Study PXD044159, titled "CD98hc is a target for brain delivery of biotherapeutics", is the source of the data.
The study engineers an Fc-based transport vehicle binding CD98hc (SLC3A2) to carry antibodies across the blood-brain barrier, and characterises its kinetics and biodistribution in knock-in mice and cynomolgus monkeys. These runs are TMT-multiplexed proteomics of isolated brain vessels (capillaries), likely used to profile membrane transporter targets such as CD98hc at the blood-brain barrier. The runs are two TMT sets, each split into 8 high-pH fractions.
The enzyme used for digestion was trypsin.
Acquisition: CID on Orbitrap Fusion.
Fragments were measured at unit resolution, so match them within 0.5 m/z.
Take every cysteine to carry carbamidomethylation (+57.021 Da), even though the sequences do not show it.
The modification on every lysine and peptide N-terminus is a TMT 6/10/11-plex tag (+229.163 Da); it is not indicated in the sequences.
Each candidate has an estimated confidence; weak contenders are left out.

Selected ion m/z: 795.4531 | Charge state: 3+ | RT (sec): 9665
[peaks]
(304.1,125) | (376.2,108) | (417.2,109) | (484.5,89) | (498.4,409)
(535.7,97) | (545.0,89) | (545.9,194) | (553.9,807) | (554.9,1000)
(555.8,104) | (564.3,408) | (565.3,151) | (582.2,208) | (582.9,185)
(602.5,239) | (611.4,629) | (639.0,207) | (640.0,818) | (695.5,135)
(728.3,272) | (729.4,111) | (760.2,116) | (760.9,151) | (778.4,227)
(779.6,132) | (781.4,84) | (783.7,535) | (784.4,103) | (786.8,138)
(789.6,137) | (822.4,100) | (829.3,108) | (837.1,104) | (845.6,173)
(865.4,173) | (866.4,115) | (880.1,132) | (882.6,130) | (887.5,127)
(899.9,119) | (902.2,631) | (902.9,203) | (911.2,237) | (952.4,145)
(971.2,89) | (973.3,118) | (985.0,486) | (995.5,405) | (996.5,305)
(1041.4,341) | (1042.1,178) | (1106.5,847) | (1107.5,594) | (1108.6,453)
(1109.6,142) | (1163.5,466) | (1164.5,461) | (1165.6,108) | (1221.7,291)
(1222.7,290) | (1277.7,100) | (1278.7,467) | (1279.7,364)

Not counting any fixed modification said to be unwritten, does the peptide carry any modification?
No, none to report.

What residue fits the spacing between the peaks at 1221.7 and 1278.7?
The observed gap, 57.0, agrees with the residue mass of glycine (G), 57.0.

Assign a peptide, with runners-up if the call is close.
- IQQEPGIILGPGSSTLFIER, 0.99

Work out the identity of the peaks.
* 304.1 = y2
* 417.2 = y3
* 553.9 = y10(2+)
* 554.9 = b8(2+)
* 564.3 = y4
* 565.3 = y4 M+1
* 582.2 = y11(2+) or b3-17
* 639.0 = y12(2+)
* 640.0 = b10(2+)
* 695.5 = y13(2+)
* 728.3 = b4
* 729.4 = b4 M+1
* 778.4 = y6
* 789.6 = prec-18(3+)
* 845.6 = b15-18(2+)
* 865.4 = y7
* 866.4 = y7 M+1
* 882.6 = b6
* 902.2 = b16-18(2+)
* 911.2 = b16(2+)
* 952.4 = y8
* 985.0 = b17(2+)
* 995.5 = b7
* 996.5 = b7 M+1
* 1041.4 = b18(2+)
* 1106.5 = y10
* 1107.5 = y10 M+1
* 1163.5 = y11
* 1221.7 = b9
* 1278.7 = b10
* 1279.7 = b10 M+1

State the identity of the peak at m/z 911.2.
Peak at m/z 911.2, assigned b16(2+): the first 16 residues (IQQEPGIILGPGSSTL), charge 2+.

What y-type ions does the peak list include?
y2, y3, y4, y6, y7, y8, y10, y11, y12 and y13.

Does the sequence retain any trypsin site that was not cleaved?
There are none.